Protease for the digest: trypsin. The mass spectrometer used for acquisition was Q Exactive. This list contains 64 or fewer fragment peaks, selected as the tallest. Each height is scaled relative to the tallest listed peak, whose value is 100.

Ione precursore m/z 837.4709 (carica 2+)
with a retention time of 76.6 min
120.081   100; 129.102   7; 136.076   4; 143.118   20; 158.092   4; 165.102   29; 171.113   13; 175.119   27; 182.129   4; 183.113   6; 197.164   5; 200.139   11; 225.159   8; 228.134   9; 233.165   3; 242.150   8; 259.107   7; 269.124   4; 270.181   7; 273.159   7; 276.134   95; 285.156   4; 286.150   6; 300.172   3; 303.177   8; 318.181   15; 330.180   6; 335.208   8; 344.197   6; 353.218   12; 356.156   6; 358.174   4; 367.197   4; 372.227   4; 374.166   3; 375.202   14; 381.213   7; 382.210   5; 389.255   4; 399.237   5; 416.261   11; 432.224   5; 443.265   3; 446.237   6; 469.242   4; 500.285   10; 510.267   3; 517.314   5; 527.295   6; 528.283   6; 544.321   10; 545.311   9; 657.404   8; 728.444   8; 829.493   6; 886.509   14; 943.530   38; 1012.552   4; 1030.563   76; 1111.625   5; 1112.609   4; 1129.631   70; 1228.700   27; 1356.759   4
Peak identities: 175.12 y1 +R, 303.18 y2 +Q, 416.26 y3 +L, 544.32 y4 +Q, 657.40 y5 +L, 728.44 y6 +A, 829.49 y7 +T, 886.51 y8 +G, 943.53 y9 +G, 1030.56 y10 +S, 1129.63 y11 +V, 1228.70 y12 +V, 1356.76 y13 +Q, 171.11 b2 +GI, 318.18 b3 +F, 446.24 b4 +Q, 545.31 b5 +V, 158.09 y1-17, 286.15 y2-17, 399.24 y3-17, 1012.55 y10-18, 1111.63 y11-18, 300.17 b3-18, 527.30 b5-18, 528.28 b5-17, 1112.61 b12-18, 143.12 a2, 517.31 a5, 200.14 int QV-28, 228.13 int QV, 242.15 int LQ, 276.13 int FQ, 375.20 int FQV, 120.08 immonium F
Ranked matches:
- GIFQVVSGGTALQLQR 0.99
Monoisotopic mass: 1672.9261 Da; Precursor mass error: +0.7 ppm; Cleavages seen: 14 of 15; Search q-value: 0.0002; Observed mass: 1672.927 Da; Order not fixed by the main ion series: G1-I2